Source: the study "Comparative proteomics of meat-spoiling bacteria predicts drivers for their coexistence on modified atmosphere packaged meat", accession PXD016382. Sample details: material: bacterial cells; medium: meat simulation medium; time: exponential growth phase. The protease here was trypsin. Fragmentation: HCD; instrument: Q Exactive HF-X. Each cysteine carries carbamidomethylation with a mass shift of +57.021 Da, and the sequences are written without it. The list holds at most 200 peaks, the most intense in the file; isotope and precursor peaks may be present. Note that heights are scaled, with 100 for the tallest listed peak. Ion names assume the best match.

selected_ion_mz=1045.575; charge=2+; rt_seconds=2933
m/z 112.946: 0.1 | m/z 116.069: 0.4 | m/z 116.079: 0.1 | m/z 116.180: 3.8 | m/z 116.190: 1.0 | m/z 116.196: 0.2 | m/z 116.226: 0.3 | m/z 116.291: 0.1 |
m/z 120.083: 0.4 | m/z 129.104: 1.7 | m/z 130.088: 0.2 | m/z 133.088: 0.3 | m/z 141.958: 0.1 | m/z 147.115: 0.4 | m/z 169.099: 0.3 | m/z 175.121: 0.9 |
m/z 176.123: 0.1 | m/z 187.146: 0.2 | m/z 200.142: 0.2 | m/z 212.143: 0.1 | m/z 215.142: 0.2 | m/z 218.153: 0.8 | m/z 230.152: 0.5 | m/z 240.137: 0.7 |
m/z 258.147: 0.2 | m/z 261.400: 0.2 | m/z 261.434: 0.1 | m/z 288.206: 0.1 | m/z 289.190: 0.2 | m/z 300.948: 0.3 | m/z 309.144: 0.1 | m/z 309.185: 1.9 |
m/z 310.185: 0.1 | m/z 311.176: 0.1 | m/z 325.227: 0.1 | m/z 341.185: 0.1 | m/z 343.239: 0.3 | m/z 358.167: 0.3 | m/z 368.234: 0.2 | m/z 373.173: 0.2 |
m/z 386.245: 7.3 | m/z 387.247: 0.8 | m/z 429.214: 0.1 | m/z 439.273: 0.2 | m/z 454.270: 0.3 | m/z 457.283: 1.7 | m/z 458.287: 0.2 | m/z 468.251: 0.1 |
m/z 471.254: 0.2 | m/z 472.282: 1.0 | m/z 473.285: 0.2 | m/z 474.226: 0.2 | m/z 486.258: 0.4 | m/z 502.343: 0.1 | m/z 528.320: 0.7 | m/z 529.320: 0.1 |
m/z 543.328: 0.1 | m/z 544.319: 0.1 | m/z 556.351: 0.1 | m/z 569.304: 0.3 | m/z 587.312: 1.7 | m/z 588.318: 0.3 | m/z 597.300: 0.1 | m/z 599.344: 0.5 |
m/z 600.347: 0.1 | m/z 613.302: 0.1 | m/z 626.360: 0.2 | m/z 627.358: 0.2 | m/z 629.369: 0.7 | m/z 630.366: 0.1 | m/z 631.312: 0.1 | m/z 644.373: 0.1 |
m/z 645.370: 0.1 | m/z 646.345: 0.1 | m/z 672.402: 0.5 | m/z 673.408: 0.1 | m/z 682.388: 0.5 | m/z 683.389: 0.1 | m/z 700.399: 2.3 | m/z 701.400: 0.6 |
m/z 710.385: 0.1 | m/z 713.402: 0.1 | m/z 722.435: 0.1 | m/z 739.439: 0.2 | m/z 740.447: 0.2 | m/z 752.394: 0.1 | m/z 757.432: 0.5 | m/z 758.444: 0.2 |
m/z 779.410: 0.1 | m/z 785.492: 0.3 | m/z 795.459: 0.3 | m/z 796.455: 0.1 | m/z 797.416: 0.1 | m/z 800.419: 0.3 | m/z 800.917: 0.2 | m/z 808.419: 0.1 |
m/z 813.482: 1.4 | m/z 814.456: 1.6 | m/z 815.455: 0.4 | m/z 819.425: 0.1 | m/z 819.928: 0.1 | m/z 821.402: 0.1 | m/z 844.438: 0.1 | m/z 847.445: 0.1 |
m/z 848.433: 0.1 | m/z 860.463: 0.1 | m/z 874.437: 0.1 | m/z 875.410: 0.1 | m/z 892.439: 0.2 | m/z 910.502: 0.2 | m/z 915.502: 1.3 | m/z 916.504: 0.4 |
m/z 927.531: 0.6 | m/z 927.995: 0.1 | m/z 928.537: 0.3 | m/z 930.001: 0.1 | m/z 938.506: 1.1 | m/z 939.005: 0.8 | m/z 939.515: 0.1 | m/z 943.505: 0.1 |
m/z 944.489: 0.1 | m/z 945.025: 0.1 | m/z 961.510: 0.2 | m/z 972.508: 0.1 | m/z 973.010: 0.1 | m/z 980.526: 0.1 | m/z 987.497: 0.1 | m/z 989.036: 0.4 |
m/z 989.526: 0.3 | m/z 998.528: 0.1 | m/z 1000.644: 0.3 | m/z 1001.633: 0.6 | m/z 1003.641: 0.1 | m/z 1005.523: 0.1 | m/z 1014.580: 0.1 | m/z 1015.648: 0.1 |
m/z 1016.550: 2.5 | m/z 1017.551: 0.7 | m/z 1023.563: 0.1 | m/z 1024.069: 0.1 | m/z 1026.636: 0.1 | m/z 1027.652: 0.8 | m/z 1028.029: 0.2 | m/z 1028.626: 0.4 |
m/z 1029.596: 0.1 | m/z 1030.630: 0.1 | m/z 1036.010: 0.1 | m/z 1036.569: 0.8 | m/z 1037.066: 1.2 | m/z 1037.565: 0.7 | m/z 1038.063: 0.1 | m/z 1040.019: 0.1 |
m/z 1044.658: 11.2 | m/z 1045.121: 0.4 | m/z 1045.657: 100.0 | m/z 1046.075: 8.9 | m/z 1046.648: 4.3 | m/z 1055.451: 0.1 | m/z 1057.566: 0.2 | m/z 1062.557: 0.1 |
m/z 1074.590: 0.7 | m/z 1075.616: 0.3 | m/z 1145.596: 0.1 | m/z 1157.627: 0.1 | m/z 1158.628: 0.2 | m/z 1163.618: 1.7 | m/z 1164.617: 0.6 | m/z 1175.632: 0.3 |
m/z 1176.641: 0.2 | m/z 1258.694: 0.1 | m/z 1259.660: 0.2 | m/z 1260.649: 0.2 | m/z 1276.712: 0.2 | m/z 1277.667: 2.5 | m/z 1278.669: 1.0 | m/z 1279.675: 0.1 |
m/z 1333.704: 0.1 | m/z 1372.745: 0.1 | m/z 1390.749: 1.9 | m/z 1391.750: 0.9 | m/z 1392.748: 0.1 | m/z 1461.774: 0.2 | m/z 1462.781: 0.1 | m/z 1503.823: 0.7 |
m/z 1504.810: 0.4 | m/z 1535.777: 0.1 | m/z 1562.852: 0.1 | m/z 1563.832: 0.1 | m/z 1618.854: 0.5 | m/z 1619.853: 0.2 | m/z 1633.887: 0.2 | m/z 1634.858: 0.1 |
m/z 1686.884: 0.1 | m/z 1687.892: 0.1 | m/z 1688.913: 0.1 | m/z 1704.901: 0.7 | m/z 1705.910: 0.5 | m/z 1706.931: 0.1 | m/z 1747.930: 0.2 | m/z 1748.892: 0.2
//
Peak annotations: 120.083 [imm. F], 129.104 [y1-H2O], 130.088 [y1-NH3], 147.115 [y1], 169.099 [internal AP], 187.146 [a2], 200.142 [y2-H2O], 212.143 [internal TK-H2O], 215.142 [b2], 218.153 [y2], 230.152 [internal TK], 240.137 [internal AAP], 258.147 [internal KE], 289.190 [y3], 311.176 [internal AAPA], 325.227 [b3-H2O], 341.185 [internal TAAP], 343.239 [b3], 358.167 [internal EDI], 368.234 [y4-H2O], 386.245 [y4], 387.247 [y4 13C], 454.270 [b4-H2O], 457.283 [y5], 458.287 [y5 13C], 471.254 [internal EDIL], 472.282 [b4], 473.285 [b4 13C], 474.226 [internal TKED], 486.258 [internal KEDI], 528.320 [y6], 529.320 [y6 13C], 569.304 [b5-H2O], 587.312 [b5], 588.318 [b5 13C], 629.369 [y7], 630.366 [y7 13C], 672.402 [a6], 673.408 [a6 13C], 682.388 [b6-H2O], 683.389 [b6-H2O 13C], 700.399 [b6], 701.400 [b6 13C], 757.432 [y9], 785.492 [a7], 797.416 [y10-NH3], 813.482 [b7], 814.456 [y10], 815.455 [y10 13C], 844.438 [b17-NH3++], 910.502 [b8-NH3], 915.502 [y11], 916.504 [y11 13C], 927.531 [b8], 927.995 [b19-H2O++], 928.537 [b8 13C], 930.001 [y19-NH3++], 938.506 [y19++], 939.005 [y19++ 13C], 939.515 [y19++ 13C2], 980.526 [y20-NH3++], 989.036 [y20++], 998.528 [y12-H2O], 1016.550 [y12], 1017.551 [y12 13C], 1036.569 [parent-H2O++], 1037.066 [parent-NH3++], 1037.565 [parent-NH3++ 13C], 1038.063 [parent-NH3++ 13C2], 1057.566 [b9-NH3], 1074.590 [b9], 1157.627 [b10-H2O], 1158.628 [b10-NH3], 1163.618 [y13], 1164.617 [y13 13C], 1175.632 [b10], 1176.641 [b10 13C], 1258.694 [b11-H2O], 1259.660 [b11-NH3], 1260.649 [y14-NH3], 1277.667 [y14], 1278.669 [y14 13C], 1279.675 [y14 13C2], 1333.704 [b12], 1390.749 [y15], 1391.750 [y15 13C], 1392.748 [y15 13C2], 1461.774 [b14], 1462.781 [b14 13C], 1503.823 [y16], 1618.854 [y17], 1619.853 [y17 13C], 1686.884 [b17-H2O], 1687.892 [b17-NH3], 1704.901 [b17], 1705.910 [b17 13C]
Likeliest peptide: ITKEDILNFTTGGATAAPAAK
Confidence: 98%
Elemental formula: C92H152N24O31 | Bonds covered: 19 of 20 | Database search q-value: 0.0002 | Species: Carnobacterium divergens | Order not shown by the fragments: G13-A14